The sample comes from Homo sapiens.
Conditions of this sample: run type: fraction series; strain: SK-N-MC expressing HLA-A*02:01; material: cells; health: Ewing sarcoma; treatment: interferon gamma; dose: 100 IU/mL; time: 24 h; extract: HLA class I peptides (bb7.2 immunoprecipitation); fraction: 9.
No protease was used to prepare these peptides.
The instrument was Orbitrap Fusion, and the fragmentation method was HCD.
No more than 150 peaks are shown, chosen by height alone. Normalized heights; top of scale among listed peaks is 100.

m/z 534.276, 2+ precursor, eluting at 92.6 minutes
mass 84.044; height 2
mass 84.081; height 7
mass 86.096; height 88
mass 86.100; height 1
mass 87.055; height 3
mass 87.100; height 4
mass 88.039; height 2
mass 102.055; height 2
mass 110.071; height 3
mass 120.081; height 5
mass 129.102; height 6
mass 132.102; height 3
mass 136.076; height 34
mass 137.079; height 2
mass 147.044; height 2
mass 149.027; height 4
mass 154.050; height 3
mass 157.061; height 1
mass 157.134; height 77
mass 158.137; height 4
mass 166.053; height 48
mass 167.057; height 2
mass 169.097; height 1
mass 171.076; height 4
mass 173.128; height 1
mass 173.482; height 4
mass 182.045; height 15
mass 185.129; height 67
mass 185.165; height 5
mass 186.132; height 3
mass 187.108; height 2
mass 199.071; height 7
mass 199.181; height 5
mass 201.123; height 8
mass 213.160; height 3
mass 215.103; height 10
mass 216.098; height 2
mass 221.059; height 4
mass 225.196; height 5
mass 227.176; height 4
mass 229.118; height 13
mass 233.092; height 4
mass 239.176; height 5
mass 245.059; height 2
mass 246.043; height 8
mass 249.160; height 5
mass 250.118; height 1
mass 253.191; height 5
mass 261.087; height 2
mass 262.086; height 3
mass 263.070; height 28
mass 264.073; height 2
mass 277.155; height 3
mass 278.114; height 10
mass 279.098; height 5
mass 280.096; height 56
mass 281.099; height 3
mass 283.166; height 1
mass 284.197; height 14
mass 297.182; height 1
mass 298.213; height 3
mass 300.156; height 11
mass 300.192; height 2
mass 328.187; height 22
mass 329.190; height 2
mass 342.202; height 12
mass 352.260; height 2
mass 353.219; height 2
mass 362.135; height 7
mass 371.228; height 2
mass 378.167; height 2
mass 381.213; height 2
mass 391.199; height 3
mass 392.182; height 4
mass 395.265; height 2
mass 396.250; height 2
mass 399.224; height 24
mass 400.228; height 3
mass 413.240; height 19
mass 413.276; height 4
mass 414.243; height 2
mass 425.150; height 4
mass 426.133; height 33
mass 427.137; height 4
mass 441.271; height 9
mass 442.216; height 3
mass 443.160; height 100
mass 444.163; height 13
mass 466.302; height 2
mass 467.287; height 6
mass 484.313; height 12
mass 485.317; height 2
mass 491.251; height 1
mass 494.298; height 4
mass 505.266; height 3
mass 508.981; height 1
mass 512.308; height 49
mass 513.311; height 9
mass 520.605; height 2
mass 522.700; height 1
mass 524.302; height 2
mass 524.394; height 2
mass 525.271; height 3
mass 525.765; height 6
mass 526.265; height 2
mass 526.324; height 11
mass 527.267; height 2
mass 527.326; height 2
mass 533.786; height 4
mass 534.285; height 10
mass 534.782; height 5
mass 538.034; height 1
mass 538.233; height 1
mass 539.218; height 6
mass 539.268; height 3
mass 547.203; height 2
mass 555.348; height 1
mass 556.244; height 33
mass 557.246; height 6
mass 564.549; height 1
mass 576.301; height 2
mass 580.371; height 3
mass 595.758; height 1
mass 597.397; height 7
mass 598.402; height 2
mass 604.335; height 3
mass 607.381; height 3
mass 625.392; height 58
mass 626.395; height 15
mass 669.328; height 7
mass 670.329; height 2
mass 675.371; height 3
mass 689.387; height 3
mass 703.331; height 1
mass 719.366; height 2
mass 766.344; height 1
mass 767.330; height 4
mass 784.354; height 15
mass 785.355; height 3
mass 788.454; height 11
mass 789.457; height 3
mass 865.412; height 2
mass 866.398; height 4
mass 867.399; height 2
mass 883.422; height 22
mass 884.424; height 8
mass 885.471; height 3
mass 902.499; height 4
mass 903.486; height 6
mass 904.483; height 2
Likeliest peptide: ALVDLIYNM[Oxidation], probability 99%
Chemical formula: C48H78N10O15S
Monoisotopic mass: 1066.5369 Da
Explained intensity: 80%
Cleavages seen: 7 of 8
Species: Homo sapiens
Peak annotations:
86.096: L/I immonium
87.055: N immonium
87.100: L/I immonium 13C
88.039: D immonium
102.055: y1-CH4SO
136.076: Y immonium
137.079: Y immonium 13C
157.134: a2
158.137: a2 13C
166.053: y1
167.057: y1 13C
185.129: b2
185.165: LV-CO internal
186.132: b2 13C
187.108: VD-CO internal
199.181: LI-CO internal
201.123: DL-CO internal
213.160: LV internal
215.103: VD internal
216.098: y2-CH4SO
227.176: LI internal
229.118: DL internal
249.160: IY-CO internal
250.118: YN-CO internal
262.086: y2-H2O
263.070: y2-NH3
264.073: y2-NH3 13C
277.155: IY internal
278.114: YN internal
280.096: y2
281.099: y2 13C
284.197: b3
328.187: LVD internal
329.190: LVD internal 13C
342.202: DLI internal
371.228: a4
381.213: b4-H2O
391.199: IYN internal
399.224: b4
400.228: b4 13C
425.150: y3-H2O
426.133: y3-NH3
427.137: y3-NH3 13C
441.271: LVDL internal
443.160: y3
444.163: y3 13C
484.313: a5
485.317: a5 13C
494.298: b5-H2O
505.266: DLIY internal
512.308: b5
513.311: b5 13C
525.271: p-H2O(2+)
525.765: p-NH3(2+)
526.265: p-NH3(2+) 13C
538.233: y4-H2O
539.218: y4-NH3
556.244: y4
557.246: y4 13C
597.397: a6
598.402: a6 13C
607.381: b6-H2O
625.392: b6
626.395: b6 13C
669.328: y5
670.329: y5 13C
766.344: y6-H2O
767.330: y6-NH3
784.354: y6
785.355: y6 13C
788.454: b7
789.457: b7 13C
865.412: y7-H2O
866.398: y7-NH3
867.399: y7-NH3 13C
883.422: y7
884.424: y7 13C
885.471: b8-NH3
902.499: b8